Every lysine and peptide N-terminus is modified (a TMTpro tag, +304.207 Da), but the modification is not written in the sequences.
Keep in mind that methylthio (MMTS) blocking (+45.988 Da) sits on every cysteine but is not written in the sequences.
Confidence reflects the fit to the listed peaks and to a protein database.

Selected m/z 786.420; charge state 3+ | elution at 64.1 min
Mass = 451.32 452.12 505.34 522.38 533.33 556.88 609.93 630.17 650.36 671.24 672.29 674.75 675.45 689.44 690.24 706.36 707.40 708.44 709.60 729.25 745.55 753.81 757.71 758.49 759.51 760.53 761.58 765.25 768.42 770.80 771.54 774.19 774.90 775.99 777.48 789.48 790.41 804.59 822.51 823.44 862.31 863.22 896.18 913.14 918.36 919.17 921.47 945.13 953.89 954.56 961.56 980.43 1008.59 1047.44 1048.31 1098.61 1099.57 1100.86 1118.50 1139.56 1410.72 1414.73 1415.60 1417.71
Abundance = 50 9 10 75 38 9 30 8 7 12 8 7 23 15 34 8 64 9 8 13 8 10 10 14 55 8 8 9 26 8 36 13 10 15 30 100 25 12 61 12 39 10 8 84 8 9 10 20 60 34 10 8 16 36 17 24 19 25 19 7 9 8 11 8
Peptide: VNATVPSNMMSVN[+0.9840]GQAK
Match confidence: 0.99
Modifications: deamidation on N13 | Share of listed intensity explained: 52% | Backbone bonds with an ion: 9 of 16 | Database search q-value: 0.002 | Residues the ladder does not order: V1-V5, P6-M9
Peak identities: y1 at 451.32, y2-NH3 at 505.34, y2 at 522.38, b9++ at 609.93, y3 at 650.36, b10++ at 675.45, y4-H2O at 689.44, y4 at 707.40, y4 13C at 708.44, b12-H2O++ at 759.51, b12++ at 768.42, b5-H2O at 771.54, y12-H2O++ at 775.99, b5 at 789.48, b5 13C at 790.41, y5 at 822.51, y5 13C at 823.44, b15++ at 918.36, y6 at 921.47, b16-H2O++ at 945.13, b16++ at 953.89, y7 at 1008.59, y8 at 1139.56

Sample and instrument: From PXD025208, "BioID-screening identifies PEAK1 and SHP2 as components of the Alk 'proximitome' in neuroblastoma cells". The origin of the sample is Homo sapiens. Sample conditions: strain: neuroblastoma cell line expressing inducible ALK-BirA*; material: cells; extract: streptavidin pull-down of biotinylated proteins. The proteins underwent trypsin digestion. Fragment spectra were generated by CID and measured on Orbitrap Fusion Lumos. Fragment m/z values are accurate only to about 0.5.